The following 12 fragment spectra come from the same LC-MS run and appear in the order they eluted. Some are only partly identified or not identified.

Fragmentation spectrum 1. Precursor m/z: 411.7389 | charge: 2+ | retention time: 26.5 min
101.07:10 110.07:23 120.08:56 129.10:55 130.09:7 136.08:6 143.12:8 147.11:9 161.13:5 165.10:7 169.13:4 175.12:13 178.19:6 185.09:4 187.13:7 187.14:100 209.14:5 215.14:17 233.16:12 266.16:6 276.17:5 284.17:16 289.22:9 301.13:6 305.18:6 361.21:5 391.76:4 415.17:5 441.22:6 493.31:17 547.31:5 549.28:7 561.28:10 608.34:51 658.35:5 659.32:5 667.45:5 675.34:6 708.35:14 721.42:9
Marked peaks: 147.11 y1 +K; 289.22 y2 +K[Methyl]; 493.31 y4 +GF; 608.34 y5 +D; 721.42 y6 +L; 215.14 b2 +TL; 129.10 y1-H2O; 130.09 y1-NH3; 187.14 a2; 120.08 imm(F)
Putative IDs:
#1 TLDGFK[Methyl]K [90%]
Elemental formula: C38H63N9O11
Matched intensity: 59%
Cleavages seen: 5 of 6
Observed mass: 821.463 Da

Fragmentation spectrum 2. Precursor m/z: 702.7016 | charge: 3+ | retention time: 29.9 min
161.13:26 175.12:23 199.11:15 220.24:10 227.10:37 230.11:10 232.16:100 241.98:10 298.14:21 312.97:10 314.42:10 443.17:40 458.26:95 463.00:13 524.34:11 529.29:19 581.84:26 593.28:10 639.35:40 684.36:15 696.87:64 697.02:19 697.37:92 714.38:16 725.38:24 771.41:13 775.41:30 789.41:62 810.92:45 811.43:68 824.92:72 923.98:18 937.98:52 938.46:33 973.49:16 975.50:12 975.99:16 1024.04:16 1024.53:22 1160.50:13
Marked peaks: no assignments
Putative IDs: no confident match
Observed mass: 2105.083 Da

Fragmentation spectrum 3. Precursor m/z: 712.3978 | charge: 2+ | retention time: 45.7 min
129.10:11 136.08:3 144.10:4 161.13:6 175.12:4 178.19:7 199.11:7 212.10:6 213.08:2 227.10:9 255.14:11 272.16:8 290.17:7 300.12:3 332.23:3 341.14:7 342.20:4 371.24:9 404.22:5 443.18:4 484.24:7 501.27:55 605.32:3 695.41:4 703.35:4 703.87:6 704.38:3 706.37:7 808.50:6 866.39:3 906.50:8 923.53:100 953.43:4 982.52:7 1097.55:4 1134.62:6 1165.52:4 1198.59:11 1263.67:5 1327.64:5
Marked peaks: no assignments
Putative IDs: no reliable match
Observed mass: 1422.781 Da

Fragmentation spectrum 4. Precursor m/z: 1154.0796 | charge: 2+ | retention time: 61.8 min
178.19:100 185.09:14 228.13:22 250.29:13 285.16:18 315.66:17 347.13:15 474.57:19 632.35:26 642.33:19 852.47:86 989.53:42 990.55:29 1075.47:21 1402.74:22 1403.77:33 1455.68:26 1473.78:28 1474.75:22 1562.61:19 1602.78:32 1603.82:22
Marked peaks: 642.33 y5; 852.47 y7 +PL; 989.53 y8 +H; 1402.74 y13; 1473.78 y14 +A; 228.13 b2 +VQ; 285.16 b3 +G; 1455.68 b14
Putative IDs:
#1 VQGQEYEAGGSVIHPLNLHMK [90%]
Elemental formula: C101H159N29O31S
Matched intensity: 41%
Cleavages seen: 7 of 20
Observed mass: 2306.145 Da

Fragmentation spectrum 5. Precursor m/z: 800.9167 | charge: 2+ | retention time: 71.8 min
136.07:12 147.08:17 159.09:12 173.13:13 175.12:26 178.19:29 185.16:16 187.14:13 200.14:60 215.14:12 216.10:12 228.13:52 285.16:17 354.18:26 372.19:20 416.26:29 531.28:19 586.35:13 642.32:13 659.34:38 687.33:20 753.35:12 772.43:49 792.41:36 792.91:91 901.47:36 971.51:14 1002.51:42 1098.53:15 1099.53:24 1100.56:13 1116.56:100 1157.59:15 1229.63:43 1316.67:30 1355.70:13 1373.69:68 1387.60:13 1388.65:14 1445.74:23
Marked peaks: 175.12 y1 +R; 531.28 y4 +D[Methyl]VQ; 659.34 y5 +Q; 772.43 y6 +L; 901.47 y7 +E; 1002.51 y8 +T; 1116.56 y9 +N; 1229.63 y10 +I; 1316.67 y11 +S; 1373.69 y12 +G; 228.13 b2 +NL; 285.16 b3 +G; 372.19 b4 +S; 642.32 y5-NH3; 1099.53 y9-NH3; 354.18 b4-H2O; 200.14 a2; 792.41 precursor-NH3²⁺; 216.10 int NT
Putative IDs:
#1 NLGSINTELQD[Methyl]VQR [50%]
#2 NLGSINTELQDVQR[Methyl] [15%]
#3 anything else [35%]
The doubt is over which residue is modified.
Observed mass: 1599.819 Da

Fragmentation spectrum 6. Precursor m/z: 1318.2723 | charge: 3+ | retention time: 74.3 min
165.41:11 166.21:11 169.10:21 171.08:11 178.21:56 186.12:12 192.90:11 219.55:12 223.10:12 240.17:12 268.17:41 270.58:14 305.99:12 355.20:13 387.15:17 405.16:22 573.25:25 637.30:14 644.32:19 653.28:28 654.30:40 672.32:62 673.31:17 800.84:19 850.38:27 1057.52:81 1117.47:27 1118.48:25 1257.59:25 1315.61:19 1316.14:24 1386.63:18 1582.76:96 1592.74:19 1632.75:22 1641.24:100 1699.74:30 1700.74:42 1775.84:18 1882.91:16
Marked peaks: 1057.52 y9; 1257.59 y11 +AE; 1386.63 y12 +E; 1582.76 y14 +PV; 1592.74 y28²⁺; 1641.24 y29²⁺ +P; 405.16 b4; 573.25 b6 +PA; 672.32 b7 +V; 223.10 y4-NH3²⁺; 1632.75 y29-NH3²⁺; 171.08 b2-H2O; 387.15 b4-H2O; 654.30 b7-H2O; 644.32 a7; 169.10 int PA; 268.17 int PAV; 653.28 int PPEEAE
Putative IDs:
#1 STSEPAVPPEEAEPHTEPEEQVPVEAEPQNIE[Methyl]DEAK [15%]
#2 STSEPAVPPEEAEPHTEPEEQVPVEAEPQNIEDE[Methyl]AK [15%]
#3 STSEPAVPPEEAEPHTEPEEQVPVEAEPQNIED[Methyl]EAK [10%]
#4 anything else [60%]
The doubt is over which residue is modified.
Observed mass: 3951.795 Da

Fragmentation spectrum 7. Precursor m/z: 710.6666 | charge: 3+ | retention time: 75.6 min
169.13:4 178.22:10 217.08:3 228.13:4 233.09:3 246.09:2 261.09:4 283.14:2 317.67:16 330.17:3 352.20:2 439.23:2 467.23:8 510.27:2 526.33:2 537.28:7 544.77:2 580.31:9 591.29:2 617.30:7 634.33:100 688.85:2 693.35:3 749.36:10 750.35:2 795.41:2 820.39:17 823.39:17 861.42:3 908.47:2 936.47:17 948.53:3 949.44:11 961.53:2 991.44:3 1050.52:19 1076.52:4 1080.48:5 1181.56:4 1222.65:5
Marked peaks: 352.20 y2 +YR[Methyl]; 537.28 y4 +GQ; 634.33 y5 +P; 317.67 y5²⁺; 749.36 y6 +D; 820.39 y7 +A; 949.44 y8 +E; 1080.48 y9 +M; 217.08 b2 +SE; 330.17 b3 +L; 467.23 b4 +H; 580.31 b5 +I; 823.39 b7 +EN; 936.47 b8 +L; 1050.52 b9 +N; 1181.56 b10 +M; 591.29 b10²⁺; 617.30 y5-NH3; 439.23 a4; 228.13 int NL; 233.09 int ME-CO; 246.09 int NM; 261.09 int ME; 283.14 int PGQ
Putative IDs:
#1 SELHIENLNMEADPGQYR[Methyl] [85%]
#2 anything else [15%]
Elemental formula: C90H140N26O32S
Matched intensity: 84%
Cleavages seen: 13 of 17
Observed mass: 2128.978 Da

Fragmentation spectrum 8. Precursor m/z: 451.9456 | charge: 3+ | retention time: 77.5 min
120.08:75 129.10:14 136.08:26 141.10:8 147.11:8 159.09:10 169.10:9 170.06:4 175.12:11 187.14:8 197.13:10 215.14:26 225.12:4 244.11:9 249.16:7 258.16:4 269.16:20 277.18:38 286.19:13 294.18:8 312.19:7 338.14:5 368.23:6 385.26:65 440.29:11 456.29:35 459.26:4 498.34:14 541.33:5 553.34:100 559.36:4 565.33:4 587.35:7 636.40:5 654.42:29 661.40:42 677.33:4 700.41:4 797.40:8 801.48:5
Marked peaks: 286.19 y2 +PR[Methyl]; 385.26 y3 +V; 456.29 y4 +A; 553.34 y5 +P; 277.18 y5²⁺; 700.41 y6 +F; 215.14 b2 +TL; 440.29 b4 +KP; 541.33 b5 +T; 654.42 b6 +L; 801.48 b7 +F; 269.16 y2-NH3; 368.23 y3-NH3; 197.13 b2-H2O; 636.40 b6-H2O; 187.14 a2; 141.10 int PA-CO; 169.10 int PA; 294.18 int PTL-H2O; 312.19 int PTL; 459.26 int PTLF; 120.08 imm(F)
Putative IDs:
#1 TLKPTLFPAVPR[Methyl] [70%]
#2 anything else [30%]
Observed mass: 1352.815 Da

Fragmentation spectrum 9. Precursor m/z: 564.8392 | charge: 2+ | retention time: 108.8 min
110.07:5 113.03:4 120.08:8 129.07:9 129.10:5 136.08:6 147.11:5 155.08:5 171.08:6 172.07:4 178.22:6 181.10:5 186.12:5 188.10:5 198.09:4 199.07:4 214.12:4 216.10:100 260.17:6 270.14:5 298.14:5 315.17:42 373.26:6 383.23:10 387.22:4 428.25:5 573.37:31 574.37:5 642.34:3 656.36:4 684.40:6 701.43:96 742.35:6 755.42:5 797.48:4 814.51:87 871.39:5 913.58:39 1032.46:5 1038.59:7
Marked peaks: 260.17 y2 +AR[Methyl]; 373.26 y3 +L; 573.37 y5 +SL; 701.43 y6 +Q; 814.51 y7 +I; 913.58 y8 +V; 216.10 b2 +TN; 315.17 b3 +V; 428.25 b4 +I; 684.40 y6-NH3; 198.09 b2-H2O; 199.07 b2-NH3; 298.14 b3-NH3; 188.10 a2; 186.12 int NV-CO; 214.12 int NV
Putative IDs:
#1 TNVIQSLLAR[Methyl] [90%]
Elemental formula: C49H89N15O15
Matched intensity: 77%
Cleavages seen: 6 of 9
Observed mass: 1127.664 Da

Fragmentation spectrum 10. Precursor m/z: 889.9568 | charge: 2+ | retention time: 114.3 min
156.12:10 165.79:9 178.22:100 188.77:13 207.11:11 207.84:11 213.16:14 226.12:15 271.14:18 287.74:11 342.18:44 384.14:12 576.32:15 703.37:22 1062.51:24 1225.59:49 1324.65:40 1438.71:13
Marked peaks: no assignments
Putative IDs: no peptide assigned
Observed mass: 1777.899 Da

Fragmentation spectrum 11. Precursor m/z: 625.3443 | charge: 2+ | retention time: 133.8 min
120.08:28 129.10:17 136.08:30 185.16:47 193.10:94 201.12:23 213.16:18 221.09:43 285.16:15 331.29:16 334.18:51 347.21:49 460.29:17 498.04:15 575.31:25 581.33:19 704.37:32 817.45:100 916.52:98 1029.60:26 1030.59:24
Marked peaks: no assignments
Putative IDs: not identified
Observed mass: 1248.674 Da

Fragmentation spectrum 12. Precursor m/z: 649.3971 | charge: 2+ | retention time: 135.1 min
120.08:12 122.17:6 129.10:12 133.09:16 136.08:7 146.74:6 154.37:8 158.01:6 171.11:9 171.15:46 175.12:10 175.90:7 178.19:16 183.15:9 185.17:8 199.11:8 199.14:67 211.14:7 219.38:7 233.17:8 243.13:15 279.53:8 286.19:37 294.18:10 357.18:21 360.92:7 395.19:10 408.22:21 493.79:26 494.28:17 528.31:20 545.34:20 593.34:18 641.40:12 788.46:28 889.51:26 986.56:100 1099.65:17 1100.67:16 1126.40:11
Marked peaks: 286.19 y2 +PR[Methyl]; 528.31 y4 +LE; 641.40 y5 +I; 788.46 y6 +F; 889.51 y7 +T; 986.56 y8 +P; 493.79 y8²⁺; 1099.65 y9 +L; 199.14 b2 +VV; 171.15 a2; 171.11 int PT-CO; 183.15 int LP-CO; 199.11 int PT; 211.14 int LP; 243.13 int LE; 120.08 imm(F)
Putative IDs:
#1 VVLPTFILEPR[Methyl] [55%]
#2 VVLPTFILE[Methyl]PR [20%]
#3 anything else [25%]
The doubt is over which residue is modified.
Observed mass: 1296.780 Da

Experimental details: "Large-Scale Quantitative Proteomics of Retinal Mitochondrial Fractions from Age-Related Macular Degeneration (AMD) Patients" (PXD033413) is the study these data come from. The sample material stems from Homo sapiens. Label-free quantitative proteomics of organelle (mitochondria)-enriched fractions of retinal pigment epithelium from human donor eyes, comparing donors without AMD (Minnesota Grading System stage 1) with donors with early AMD (stage 2). The aim is to find dysregulation of the RPE mitochondrial proteome during the transition from healthy aging to early AMD. Sample details: material: retinal pigment epithelium, organelle-enriched fraction; clinical group: early AMD (Minnesota Grading System stage 2). Proteolytic enzyme: trypsin. Instrument for these spectra: Orbitrap Fusion Lumos.